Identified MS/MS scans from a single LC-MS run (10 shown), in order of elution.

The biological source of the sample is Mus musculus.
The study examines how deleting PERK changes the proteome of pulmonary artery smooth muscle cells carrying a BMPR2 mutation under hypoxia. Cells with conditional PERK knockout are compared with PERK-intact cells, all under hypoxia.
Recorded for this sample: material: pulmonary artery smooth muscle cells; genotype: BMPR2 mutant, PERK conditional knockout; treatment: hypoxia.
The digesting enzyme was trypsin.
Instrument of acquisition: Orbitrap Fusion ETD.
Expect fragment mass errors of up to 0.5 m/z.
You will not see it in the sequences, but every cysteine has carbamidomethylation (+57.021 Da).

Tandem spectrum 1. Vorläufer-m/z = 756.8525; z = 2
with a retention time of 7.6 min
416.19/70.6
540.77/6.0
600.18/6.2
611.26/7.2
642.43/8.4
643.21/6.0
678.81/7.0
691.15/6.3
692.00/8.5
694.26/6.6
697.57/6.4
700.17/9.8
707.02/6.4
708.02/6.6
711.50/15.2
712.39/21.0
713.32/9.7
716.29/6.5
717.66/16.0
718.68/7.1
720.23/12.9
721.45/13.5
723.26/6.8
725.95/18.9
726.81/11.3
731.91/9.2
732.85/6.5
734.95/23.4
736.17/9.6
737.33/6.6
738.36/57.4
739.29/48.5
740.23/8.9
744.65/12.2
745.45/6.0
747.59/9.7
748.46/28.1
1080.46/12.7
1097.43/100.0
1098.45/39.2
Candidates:
1. RGEQCIHTDSGPR, 90%
PTMs: only the fixed ones | Theoretical neutral mass: 1511.6899 Da | Protein: Neurogenic locus notch homolog protein 2 (Notch2, O35516) | Protein's organism: Mus musculus | Observed mass: 1511.690 Da | Order not fixed by the main ion series: G2-D9, S10-R13
Labelled peaks:
m/z 416.19: y4
m/z 678.81: y12++
m/z 716.29: a6
m/z 747.59: p-H2O++
m/z 1080.46: b9-NH3
m/z 1097.43: b9
m/z 1098.45: b9 M+1

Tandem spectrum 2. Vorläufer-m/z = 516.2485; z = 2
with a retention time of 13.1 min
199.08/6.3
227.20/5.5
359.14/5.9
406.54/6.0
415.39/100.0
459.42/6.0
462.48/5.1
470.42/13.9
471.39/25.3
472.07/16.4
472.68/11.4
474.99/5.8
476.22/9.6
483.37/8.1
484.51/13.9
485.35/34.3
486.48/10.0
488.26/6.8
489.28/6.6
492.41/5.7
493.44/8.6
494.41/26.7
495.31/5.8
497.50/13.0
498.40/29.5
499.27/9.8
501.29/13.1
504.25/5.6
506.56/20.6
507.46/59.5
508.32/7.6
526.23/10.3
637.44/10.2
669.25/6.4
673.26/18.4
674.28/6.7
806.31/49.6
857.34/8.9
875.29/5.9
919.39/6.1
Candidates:
1. SDRFYSTR, 99%
PTMs: none | Theoretical neutral mass: 1030.4832 Da | Protein: Lysosomal-associated transmembrane protein 4A (Laptm4a, Q60961) | Protein's organism: Mus musculus | Observed mass: 1030.482 Da | Order not fixed by the main ion series: S6-T7
Labelled peaks:
m/z 359.14: b3
m/z 415.39: y6++
m/z 472.68: y7++
m/z 488.26: b4-H2O
m/z 507.46: p-H2O++
m/z 526.23: y4
m/z 669.25: b5
m/z 673.26: y5
m/z 674.28: y5 M+1
m/z 857.34: b7

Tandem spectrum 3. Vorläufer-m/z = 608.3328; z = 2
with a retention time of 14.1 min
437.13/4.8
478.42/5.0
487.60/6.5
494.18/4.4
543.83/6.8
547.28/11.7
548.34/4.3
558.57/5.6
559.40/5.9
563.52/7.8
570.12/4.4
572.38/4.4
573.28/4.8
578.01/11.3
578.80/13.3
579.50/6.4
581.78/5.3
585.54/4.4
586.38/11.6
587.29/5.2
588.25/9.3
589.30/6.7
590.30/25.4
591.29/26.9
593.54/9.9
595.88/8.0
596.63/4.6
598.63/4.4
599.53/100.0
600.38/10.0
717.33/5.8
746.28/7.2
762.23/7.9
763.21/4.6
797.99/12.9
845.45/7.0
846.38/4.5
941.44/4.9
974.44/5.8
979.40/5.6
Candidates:
1. ELQKELAEQK, 99%
PTMs: none | Theoretical neutral mass: 1214.6507 Da | Protein: AMP deaminase 3 (Ampd3, O08739) | Protein's organism: Mus musculus | Observed mass: 1214.651 Da | Order not fixed by the main ion series: E1-Q3, L6-E8, Q9-K10
Labelled peaks:
m/z 588.25: y5
m/z 599.53: p-H2O++
m/z 717.33: y6
m/z 845.45: y7
m/z 846.38: y7 M+1
m/z 941.44: b8

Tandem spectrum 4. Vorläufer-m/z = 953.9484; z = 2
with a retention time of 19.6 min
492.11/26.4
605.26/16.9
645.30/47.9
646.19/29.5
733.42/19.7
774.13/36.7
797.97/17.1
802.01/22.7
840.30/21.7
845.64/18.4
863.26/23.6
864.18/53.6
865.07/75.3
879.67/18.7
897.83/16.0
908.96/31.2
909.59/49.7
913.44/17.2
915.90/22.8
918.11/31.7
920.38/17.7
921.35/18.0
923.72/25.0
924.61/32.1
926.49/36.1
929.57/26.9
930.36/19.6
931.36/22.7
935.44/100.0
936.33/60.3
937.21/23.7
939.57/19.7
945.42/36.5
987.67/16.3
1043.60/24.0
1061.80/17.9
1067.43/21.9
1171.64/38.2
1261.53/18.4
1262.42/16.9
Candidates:
1. MNDSNSSGAGGPVKITESR, 90%
PTMs: none | Theoretical neutral mass: 1905.8851 Da | Protein: Ras-related protein Rab-8B (Rab8b, P61028) | Protein's organism: Mus musculus | Observed mass: 1905.882 Da | Order not fixed by the main ion series: M1-D3, S4-S7, G8-A9, P12-V13, T16-R19
Labelled peaks:
m/z 492.11: y4
m/z 605.26: y5
m/z 733.42: y6
m/z 774.13: y16++
m/z 864.18: b9
m/z 921.35: b10
m/z 929.57: y8
m/z 945.42: p-H2O++
m/z 1043.60: y10
m/z 1171.64: y12

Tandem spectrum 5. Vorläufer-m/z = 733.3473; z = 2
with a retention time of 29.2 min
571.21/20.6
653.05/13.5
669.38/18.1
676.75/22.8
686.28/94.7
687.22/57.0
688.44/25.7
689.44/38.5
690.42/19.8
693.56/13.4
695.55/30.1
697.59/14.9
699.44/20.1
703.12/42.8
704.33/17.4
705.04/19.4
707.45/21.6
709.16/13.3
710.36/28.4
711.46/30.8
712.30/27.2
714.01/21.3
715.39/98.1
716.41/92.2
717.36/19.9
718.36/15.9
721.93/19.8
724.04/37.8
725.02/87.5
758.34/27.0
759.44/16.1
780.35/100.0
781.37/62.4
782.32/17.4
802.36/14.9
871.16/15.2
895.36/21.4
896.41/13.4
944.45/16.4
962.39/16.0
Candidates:
1. RQNGDDPLMTYR, 90%
PTMs: none | Theoretical neutral mass: 1464.6780 Da | Protein: Prelamin-A/C (Lmna, P48678) | Protein's organism: Mus musculus | Observed mass: 1464.680 Da | Order not fixed by the main ion series: R1-D5, P7-R12
Labelled peaks:
m/z 571.21: b5
m/z 686.28: b6
m/z 724.04: p-H2O++
m/z 780.35: y6
m/z 781.37: y6 M+1
m/z 895.36: y7

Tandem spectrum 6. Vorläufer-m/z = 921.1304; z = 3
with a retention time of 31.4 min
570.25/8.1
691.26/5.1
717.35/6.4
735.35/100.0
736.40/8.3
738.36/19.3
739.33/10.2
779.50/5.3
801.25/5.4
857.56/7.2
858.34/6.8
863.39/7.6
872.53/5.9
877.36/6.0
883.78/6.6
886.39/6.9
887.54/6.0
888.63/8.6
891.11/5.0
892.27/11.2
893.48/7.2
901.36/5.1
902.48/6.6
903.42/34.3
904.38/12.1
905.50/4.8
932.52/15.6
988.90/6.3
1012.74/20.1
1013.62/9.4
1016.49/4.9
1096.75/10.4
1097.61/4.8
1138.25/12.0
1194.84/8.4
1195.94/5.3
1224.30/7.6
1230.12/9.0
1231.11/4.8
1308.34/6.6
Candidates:
1. SSQALNEEESERKLLDGHPAPASPAK, 99%
PTMs: none | Theoretical neutral mass: 2760.3678 Da | Protein: Transmembrane protein 176B (Tmem176b, Q9R1Q6) | Protein's organism: Mus musculus | Observed mass: 2760.369 Da | Order not fixed by the main ion series: S2-Q3, N6-E7, E8-E11, R12-L14, L15-D16, G17-H18, P19-A20, P21-S23, P24-A25
Labelled peaks:
m/z 570.25: y6
m/z 738.36: y8
m/z 739.33: y8 M+1
m/z 779.50: y15++
m/z 801.25: b14++
m/z 892.27: y25+++
m/z 932.52: y10
m/z 1012.74: b18++
m/z 1016.49: y19++
m/z 1096.75: b20++
m/z 1138.25: y21++
m/z 1194.84: y22++
m/z 1224.30: b23++
m/z 1230.12: y23++
m/z 1308.34: b25++

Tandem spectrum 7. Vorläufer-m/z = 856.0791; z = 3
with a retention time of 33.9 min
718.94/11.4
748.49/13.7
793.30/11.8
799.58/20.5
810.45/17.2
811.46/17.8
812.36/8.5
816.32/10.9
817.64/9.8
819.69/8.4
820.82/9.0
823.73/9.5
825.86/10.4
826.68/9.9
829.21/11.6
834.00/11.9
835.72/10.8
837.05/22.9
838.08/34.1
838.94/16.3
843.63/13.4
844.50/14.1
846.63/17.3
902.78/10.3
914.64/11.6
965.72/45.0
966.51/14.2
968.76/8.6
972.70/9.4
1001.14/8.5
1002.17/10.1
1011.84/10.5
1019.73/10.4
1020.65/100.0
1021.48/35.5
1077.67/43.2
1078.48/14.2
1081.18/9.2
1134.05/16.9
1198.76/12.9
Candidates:
1. VAELNPDENCIRTDSGKEISYR, 90%
PTMs: only the fixed ones | Theoretical neutral mass: 2565.2129 Da | Protein: Sulfide:quinone oxidoreductase, mitochondrial (Sqor, Q9R112) | Protein's organism: Mus musculus | Observed mass: 2565.215 Da | Order not fixed by the main ion series: V1-A2, P6-D7, E8-R22
Labelled peaks:
m/z 914.64: y15++
m/z 1020.65: y17++
m/z 1077.67: y18++
m/z 1134.05: y19++
m/z 1198.76: y20++

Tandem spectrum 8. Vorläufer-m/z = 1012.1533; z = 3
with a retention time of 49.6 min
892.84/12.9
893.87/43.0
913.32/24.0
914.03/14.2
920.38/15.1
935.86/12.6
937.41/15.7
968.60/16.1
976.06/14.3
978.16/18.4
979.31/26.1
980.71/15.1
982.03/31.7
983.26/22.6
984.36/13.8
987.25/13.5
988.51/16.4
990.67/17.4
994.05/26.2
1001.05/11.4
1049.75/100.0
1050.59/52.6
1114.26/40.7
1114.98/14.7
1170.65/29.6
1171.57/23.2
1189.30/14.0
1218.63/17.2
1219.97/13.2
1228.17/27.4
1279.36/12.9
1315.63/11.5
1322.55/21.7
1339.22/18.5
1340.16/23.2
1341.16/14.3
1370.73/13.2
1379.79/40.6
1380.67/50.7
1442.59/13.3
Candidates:
1. YIDSTDLEPSTLQEEPVRYHEAWQK, 90%
PTMs: none | Theoretical neutral mass: 3033.4356 Da | Protein: CTP synthase 1 (Ctps1, P70698) | Protein's organism: Mus musculus | Observed mass: 3033.438 Da | Order not fixed by the main ion series: Y1-I2, D3-T5, S10-E14, E15-W23, Q24-K25
Labelled peaks:
m/z 937.41: b8
m/z 1001.05: y16++
m/z 1049.75: y17++
m/z 1114.26: y18++
m/z 1170.65: y19++
m/z 1228.17: y20++
m/z 1379.79: y23++
m/z 1380.67: b23++
m/z 1442.59: y11

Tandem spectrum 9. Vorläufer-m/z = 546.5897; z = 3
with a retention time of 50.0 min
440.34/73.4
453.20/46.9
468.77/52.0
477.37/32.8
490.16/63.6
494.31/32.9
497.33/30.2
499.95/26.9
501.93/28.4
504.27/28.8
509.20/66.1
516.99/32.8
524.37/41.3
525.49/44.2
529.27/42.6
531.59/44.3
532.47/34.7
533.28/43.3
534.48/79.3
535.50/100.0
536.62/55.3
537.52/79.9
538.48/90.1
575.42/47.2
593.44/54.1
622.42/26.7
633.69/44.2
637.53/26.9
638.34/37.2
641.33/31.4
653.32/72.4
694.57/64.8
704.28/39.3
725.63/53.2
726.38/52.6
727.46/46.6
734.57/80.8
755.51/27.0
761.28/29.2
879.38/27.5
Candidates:
1. ALWEDSGIQNAYDR, 90%
PTMs: none | Theoretical neutral mass: 1636.7481 Da | Protein: Guanine nucleotide-binding protein subunit alpha-13 (Gna13, P27601) | Protein's organism: Mus musculus | Observed mass: 1636.747 Da | Order not fixed by the main ion series: A1-S6, I8-Q9, Y12-R14
Labelled peaks:
m/z 440.34: y7++
m/z 453.20: y3
m/z 468.77: y8++
m/z 524.37: y4
m/z 593.44: b11++
m/z 638.34: y5
m/z 879.38: y7

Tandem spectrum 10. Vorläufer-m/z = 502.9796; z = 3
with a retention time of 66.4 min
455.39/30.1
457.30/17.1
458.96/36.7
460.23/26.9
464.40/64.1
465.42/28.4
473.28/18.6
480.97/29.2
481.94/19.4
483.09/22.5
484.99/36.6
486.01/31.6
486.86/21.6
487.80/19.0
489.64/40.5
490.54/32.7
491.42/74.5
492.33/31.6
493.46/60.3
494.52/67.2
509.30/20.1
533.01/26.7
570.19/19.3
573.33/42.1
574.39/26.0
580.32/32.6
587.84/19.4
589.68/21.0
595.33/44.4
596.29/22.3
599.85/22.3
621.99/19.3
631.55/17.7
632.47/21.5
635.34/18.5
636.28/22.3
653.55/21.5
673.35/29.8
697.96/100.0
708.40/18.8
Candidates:
1. GPAALVAPASVITIVK, 90%
PTMs: none | Theoretical neutral mass: 1505.9181 Da | Protein: Transcription factor MafF (Maff, O54791) | Protein's organism: Mus musculus | Observed mass: 1505.917 Da | Order not fixed by the main ion series: G1-V6, P8-V11, T13-I14, V15-K16
Labelled peaks:
m/z 460.23: y4
m/z 464.40: y9++
m/z 509.30: b6
m/z 573.33: y5
m/z 580.32: b7
m/z 631.55: b14++